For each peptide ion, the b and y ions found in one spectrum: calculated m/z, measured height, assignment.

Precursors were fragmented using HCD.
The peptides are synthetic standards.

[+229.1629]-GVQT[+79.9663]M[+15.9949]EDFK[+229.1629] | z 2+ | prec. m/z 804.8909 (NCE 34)
287.192 (19) (b1)
376.276 (25) (y1)
386.260 (39) (b2)
514.319 (35) (b3)
523.344 (100) (y2)
638.371 (19) (y3)
695.333 (2) (b4)
767.414 (14) (y4)
914.449 (9) (y5)
971.411 (3) (b6)
1086.438 (5) (b7)
1233.506 (1) (b8)

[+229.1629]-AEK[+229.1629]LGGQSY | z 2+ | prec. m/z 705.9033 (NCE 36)
182.081 (11) (y1)
269.113 (11) (y2)
301.207 (28) (b1)
430.250 (42) (b2)
450.800 (30) (b4++)
479.310 (30) (b5++)
507.821 (45) (b6++)
571.850 (100) (b7++)
615.366 (49) (b8++)
787.508 (10) (b3)
900.592 (5) (b4)
957.613 (8) (b5)
981.557 (15) (y7)
1014.635 (6) (b6)
1110.599 (13) (y8)
1142.693 (3) (b7)

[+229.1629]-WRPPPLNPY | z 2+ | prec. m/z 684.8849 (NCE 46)
182.081 (12) (y1)
279.134 (100) (y2)
383.732 (24) (b4++)
416.250 (36) (b1)
432.258 (62) (b5++)
488.800 (12) (b6++)
545.822 (8) (b7++)
572.351 (58) (b2)
700.366 (24) (y6)
797.419 (12) (y7)
863.509 (8) (b5)
976.593 (10) (b6)
1090.636 (12) (b7)